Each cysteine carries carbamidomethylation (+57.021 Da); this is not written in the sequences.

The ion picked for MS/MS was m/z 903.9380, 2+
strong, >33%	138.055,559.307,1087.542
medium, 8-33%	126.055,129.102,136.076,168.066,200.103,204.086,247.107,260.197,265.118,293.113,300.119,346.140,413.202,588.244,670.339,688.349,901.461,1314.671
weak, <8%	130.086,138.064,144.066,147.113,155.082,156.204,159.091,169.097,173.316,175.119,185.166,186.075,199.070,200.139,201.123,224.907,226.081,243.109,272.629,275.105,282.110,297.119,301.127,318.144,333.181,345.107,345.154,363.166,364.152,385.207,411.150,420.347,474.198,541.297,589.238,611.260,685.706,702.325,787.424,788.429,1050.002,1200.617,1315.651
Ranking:
  EYAQNIWNVEPSDLK via the M+1 peak - 0.90
Formula: C81H120N20O27
Matched intensity: 64%
Protein's organism: Homo sapiens
Assigned peaks:
559.307 → y5
1087.542 → y9
265.118 → a2
260.197 → y2
300.119 → PSD internal
901.461 → y8
129.102 → y1-18
688.349 → y6
293.113 → b2
413.202 → VEPS internal
346.140 → b3-18
670.339 → y6-18
588.244 → b5-18
200.103 → AQ internal
136.076 → Y immonium
1314.671 → y11
147.113 → y1
541.297 → y5-18
159.091 → W immonium
788.429 → y7 13C
243.109 → QN internal
474.198 → b4-18
385.207 → y7-18^2
363.166 → YAQ internal
787.424 → y7
1200.617 → y10
282.110 → PSD-18 internal
130.086 → y1-17
364.152 → b3
275.105 → b2-18

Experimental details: The sample originates from Homo sapiens. Sample conditions: material: colon mucosa biopsy; clinical group: rheumatoid arthritis, gastrointestinal healthy; method: label-free LC-MS/MS, Q Exactive Plus, positive DDA. Digestion: trypsin. The peptide ions were fragmented by HCD.